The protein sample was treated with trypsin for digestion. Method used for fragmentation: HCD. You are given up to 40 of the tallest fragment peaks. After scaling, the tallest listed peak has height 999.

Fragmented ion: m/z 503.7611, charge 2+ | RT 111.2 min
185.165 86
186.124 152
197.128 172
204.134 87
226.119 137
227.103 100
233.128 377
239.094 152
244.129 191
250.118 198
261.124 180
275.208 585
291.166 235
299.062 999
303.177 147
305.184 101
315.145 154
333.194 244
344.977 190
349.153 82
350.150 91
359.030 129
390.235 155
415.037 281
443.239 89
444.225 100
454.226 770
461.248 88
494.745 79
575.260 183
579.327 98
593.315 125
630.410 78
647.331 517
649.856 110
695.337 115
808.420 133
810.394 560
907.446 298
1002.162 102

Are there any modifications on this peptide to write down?
No, none to report.

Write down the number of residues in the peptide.
The peptide is 7 residues long.

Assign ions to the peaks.
197.128 = b2; 333.194 = y2; 443.239 = y3-H2O; 444.225 = y3-NH3; 454.226 = y6(2+); 461.248 = y3; 575.260 = internal-PYWQ; 647.331 = y4; 810.394 = y5; 907.446 = y6

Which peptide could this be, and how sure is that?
{"VPYWQWK": "very high"}

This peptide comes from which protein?
Sulfide-quinone reductase, putative (CT0876, Q8KE17), residues 409 to 415.

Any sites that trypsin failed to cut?
It has none.